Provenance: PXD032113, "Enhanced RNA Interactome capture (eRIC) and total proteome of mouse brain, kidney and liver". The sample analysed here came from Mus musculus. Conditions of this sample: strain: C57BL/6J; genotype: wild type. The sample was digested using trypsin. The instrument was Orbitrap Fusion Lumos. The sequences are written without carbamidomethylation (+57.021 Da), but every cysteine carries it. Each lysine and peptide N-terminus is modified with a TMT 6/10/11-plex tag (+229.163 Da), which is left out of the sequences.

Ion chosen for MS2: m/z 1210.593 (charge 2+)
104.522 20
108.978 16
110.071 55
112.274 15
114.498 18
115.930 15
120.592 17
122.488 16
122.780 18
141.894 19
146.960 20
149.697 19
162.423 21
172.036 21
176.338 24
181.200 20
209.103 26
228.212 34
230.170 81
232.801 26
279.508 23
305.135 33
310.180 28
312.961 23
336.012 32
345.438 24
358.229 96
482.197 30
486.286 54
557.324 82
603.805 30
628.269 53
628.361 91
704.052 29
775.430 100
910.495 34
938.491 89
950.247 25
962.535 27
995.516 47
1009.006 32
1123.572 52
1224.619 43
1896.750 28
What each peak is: 110.071 immonium H, 209.103 AH internal, 230.170 tag ion, 358.229 b(1), 482.197 HSQE internal, 486.286 b(2), 557.324 b(3), 628.269 y(5), 628.361 b(4), 775.430 b(5), 910.495 a(6), 938.491 b(6), 995.516 b(7), 1009.006 b(17)(2+), 1123.572 b(8), 1224.619 b(9)
Interpretation: QQAAFYGQTLGQAQAHSQEQ (99%)
Chemical formula: C101[13C]4H159N30[15N]O35; Monoisotopic mass: 2419.1719 Da; Protein match: Far upstream element (FUSE) binding protein 3 (Fubp3, A2AJ72); Location: 550-569; Neutral mass: 2419.171 Da